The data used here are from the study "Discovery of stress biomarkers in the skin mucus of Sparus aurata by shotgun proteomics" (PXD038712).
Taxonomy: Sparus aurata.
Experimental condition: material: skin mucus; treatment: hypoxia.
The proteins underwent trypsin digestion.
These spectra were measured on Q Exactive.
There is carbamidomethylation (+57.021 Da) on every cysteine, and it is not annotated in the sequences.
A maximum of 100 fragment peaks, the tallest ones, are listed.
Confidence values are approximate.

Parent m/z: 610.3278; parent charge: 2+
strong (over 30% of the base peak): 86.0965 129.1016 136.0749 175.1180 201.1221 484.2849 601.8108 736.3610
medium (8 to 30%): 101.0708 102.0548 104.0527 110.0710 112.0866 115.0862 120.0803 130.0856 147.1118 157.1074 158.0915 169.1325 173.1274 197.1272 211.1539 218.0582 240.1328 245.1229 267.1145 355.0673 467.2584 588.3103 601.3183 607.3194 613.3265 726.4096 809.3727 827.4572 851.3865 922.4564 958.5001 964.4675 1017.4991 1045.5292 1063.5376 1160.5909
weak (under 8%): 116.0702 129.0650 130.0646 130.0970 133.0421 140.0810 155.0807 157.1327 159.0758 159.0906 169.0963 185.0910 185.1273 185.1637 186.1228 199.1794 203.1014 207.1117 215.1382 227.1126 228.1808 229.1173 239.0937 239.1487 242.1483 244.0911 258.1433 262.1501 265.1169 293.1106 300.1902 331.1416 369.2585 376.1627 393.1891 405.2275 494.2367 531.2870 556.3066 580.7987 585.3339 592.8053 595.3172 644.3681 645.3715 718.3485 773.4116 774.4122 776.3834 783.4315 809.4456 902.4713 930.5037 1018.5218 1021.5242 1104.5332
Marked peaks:
175.1180,y1
262.1501,y2
393.1891,y3
494.2367,y4
607.3194,y5
736.3610,y6
851.3865,y7
964.4675,y8
1063.5376,y9
369.2585,b3
484.2849,b4
613.3265,b5
726.4096,b6
827.4572,b7
958.5001,b8
1045.5292,b9
157.1074,y1-18
158.0915,y1-17
245.1229,y2-17
376.1627,y3-17
718.3485,y6-18
239.1487,b2-17
467.2584,b4-17
595.3172,b5-18
809.4456,b7-18
405.2275,b7-18(2+)
228.1808,a2
585.3339,a5
930.5037,a8
601.3183,parent-18(2+)
601.8108,parent-17(2+)
197.1272,internal LT-18
215.1382,internal LT
229.1173,internal LD
86.0965,Imm-L/I
102.0548,Imm-E
104.0527,Imm-M
112.0866,Imm-R-17
Sequence: RVLDELTMSR
Chance of being right: 99%
Mods: none | Chemical formula: C50H90N16O17S | Monoisotopic mass: 1218.6391 Da | Explained intensity: 57% | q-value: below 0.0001 | Protein's organism: Sparus aurata
Another precursor seems to contribute: TVVIGFEGSANK (2+, m/z 611.33): y1 147.1118, b2 201.1221, b3 300.1902, y8 809.3727, y9 922.4564, y10 1021.5242